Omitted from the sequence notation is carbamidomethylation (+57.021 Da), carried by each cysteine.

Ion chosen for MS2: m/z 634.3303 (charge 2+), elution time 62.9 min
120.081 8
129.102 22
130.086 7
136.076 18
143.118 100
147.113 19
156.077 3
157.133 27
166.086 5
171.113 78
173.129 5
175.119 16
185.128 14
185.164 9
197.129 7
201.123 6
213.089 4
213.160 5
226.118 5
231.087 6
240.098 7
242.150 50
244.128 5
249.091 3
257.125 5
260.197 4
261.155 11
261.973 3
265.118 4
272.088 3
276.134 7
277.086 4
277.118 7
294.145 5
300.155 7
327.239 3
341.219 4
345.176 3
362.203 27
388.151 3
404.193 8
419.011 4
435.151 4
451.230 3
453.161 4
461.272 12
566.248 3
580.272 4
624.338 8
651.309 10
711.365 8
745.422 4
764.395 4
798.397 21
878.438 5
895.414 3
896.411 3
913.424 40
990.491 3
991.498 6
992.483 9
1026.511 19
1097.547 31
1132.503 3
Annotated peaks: y1 +K = 147.113; y2 +N = 261.155; y3 +T = 362.203; y4 +V = 461.272; y5 +Y = 624.338; y6 +S = 711.365; y7 +S = 798.397; y8 +D = 913.424; y9 +L = 1026.511; y10 +A = 1097.547; b2 +AV = 171.113; b3 +A = 242.150; y1-H2O = 129.102; y1-NH3 = 130.086; y2-NH3 = 244.128; y3-NH3 = 345.176; y8-H2O = 895.414; a2 = 143.118; internal AL-CO = 157.133; internal VT-CO = 173.129; internal AL = 185.128; internal VT = 201.123; internal ALD = 300.155; internal DSSY = 453.161; Imm-Y = 136.076; y8-H2O 13C = 896.411
Match: AVALDSSYVTNK [confident]
Elemental formula: C55H90N14O20
Theoretical neutral mass: 1266.6456 Da
Mass error: +0.4 ppm
Matched intensity: 73%
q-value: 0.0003
Order not shown by the fragments: A1-V2

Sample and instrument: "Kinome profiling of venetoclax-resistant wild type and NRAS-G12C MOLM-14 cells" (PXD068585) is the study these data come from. Sample: Homo sapiens. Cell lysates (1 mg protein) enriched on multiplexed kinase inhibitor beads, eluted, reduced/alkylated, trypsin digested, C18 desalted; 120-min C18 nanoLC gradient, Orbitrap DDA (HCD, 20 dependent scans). Recorded for this sample: strain: MOLM-14; material: cells; genotype: NRAS G12C; extract: multiplexed kinase inhibitor bead enrichment. Protein cleavage by trypsin. Fragment spectra were generated by HCD and measured on Q Exactive HF.